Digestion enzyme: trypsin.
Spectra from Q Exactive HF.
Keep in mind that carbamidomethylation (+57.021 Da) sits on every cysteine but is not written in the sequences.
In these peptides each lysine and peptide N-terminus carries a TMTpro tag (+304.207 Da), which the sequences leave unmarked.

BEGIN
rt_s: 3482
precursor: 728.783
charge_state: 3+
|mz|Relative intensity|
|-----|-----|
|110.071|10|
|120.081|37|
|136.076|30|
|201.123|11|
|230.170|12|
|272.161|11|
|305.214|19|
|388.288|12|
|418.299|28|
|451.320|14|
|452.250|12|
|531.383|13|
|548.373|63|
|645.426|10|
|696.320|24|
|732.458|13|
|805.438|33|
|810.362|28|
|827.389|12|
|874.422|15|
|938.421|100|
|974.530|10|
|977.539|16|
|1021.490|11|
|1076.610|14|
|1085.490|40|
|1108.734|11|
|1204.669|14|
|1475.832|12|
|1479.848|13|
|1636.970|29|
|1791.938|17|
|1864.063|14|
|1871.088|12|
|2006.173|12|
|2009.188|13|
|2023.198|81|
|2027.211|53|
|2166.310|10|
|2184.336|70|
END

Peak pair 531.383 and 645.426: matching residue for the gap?
A residue mass of 114.043, that of asparagine (N), matches the observed gap of 114.043.

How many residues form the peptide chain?
11 residues long.

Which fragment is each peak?
451.320 y1 +K | 548.373 y2 +P | 1108.734 y4 +QK | 418.299 b1 +L | 531.383 b2 +I | 645.426 b3 +N | 732.458 b4 +S | 977.539 b6 +MN | 1076.610 b7 +V | 1204.669 b8 +Q | 1636.970 b9 +K | 2184.336 prec | 305.214 intact tag

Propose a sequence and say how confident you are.
LINSMNVQKPK [high]

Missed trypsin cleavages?
No, none.

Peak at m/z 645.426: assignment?
m/z 645.426 represents b3, namely the first 3 residues (LIN), charge 1+.